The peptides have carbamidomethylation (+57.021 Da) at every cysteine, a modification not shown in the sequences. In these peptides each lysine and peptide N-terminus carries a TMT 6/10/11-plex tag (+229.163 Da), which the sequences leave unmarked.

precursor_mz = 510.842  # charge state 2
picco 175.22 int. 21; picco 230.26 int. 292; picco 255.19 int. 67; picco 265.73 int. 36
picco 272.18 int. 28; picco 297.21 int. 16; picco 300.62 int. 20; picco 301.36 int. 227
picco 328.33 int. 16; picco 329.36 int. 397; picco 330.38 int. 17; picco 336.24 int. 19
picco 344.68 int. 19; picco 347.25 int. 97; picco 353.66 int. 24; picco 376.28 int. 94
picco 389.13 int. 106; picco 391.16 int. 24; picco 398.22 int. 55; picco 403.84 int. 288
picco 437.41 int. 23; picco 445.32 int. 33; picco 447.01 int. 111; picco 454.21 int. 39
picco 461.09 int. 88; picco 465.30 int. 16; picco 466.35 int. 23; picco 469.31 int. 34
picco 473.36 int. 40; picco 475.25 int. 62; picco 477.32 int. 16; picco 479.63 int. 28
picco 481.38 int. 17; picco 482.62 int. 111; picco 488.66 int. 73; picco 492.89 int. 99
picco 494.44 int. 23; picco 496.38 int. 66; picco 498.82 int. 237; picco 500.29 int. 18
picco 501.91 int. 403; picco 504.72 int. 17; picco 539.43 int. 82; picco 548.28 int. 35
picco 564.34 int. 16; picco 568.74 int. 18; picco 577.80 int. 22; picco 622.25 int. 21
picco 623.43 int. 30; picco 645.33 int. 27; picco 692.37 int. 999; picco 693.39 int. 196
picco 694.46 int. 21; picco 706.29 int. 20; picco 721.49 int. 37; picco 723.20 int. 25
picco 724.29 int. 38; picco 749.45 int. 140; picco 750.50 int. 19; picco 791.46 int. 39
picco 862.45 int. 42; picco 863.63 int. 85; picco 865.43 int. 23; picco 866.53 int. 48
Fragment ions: y1+ 175.22; y2+ 272.18; y4+ 482.62; y6+ 692.37; b1+ 329.36; b3+ 539.43; b5+ 749.45; y2-NH3+ 255.19; a1+ 301.36; a2+ 398.22; precursor-H2O++ 501.91; y6+ M+1 693.39; b5+ M+1 750.50
Sequence: VPIPIPR
Probability: 75%
Alternative assignments: anything else (prob. 25%)

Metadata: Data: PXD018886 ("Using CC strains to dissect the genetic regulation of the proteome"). The material is from Mus musculus. Conditions of this sample: material: liver; strain: Collaborative Cross inbred strains (mixed); mixed: 10 Collaborative Cross mice of both sexes plus pooled reference channel. The digesting enzyme was trypsin. Setup: Orbitrap Fusion Lumos, CID. Fragment tolerance: 0.5 m/z.